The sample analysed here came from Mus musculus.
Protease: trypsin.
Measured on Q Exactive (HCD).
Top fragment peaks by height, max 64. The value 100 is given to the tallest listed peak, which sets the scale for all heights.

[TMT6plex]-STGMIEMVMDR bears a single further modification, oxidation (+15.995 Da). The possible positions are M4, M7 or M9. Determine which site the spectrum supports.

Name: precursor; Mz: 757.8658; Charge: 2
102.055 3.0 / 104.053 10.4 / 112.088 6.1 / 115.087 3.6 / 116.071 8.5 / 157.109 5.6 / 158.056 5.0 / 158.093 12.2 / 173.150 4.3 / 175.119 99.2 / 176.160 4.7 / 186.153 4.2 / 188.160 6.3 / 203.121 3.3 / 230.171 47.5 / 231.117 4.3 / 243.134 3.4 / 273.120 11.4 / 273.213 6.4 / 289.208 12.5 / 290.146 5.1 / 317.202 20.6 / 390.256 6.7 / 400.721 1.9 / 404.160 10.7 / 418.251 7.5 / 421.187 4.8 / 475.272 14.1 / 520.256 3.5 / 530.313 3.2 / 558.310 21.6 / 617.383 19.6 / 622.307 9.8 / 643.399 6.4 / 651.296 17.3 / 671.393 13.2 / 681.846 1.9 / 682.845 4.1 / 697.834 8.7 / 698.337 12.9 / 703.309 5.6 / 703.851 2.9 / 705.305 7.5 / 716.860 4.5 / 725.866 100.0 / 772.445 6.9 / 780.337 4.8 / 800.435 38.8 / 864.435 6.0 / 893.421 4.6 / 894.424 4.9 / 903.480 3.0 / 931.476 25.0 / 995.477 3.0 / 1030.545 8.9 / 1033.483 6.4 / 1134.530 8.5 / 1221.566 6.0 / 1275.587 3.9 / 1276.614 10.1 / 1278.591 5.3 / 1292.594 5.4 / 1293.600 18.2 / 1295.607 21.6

site: M4 | peptide: [TMT6plex]-STGM[Oxidation]IEMVMDR. b4 at 622.307, y5 at 651.296 and b6 at 864.435 will fit M4 but will not fit M7. Ion evidence (b4 at 622.307, y5 at 651.296 and b6 at 864.435) fits M4, not M9.

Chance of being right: 99%
Peak assignments: y1 = 175.119, y2 = 290.146, y3 = 421.187, y4 = 520.256, y5 = 651.296, y6 = 780.337, y7 = 893.421, b1 = 317.202, b2 = 418.251, b3 = 475.272, b4 = 622.307, b6 = 864.435, b7 = 995.477, y1-H2O = 157.109, y1-NH3 = 158.093, y2-NH3 = 273.120, y3-NH3 = 404.160, y9-CH4SO = 1033.483, y10-CH4SO = 1134.530, b4-CH4SO = 558.310, b5-CH4SO = 671.393, b6-CH4SO = 800.435, b7-CH4SO = 931.476, b8-CH4SO = 1030.545, b10-CH4SO = 1276.614, a1 = 289.208, a2 = 390.256, precursor-CH4SO^2 = 725.866, imm(E) = 102.055, imm(M) = 104.053, imm(R-NH3) = 112.088, intact tag = 230.171, y7+i = 894.424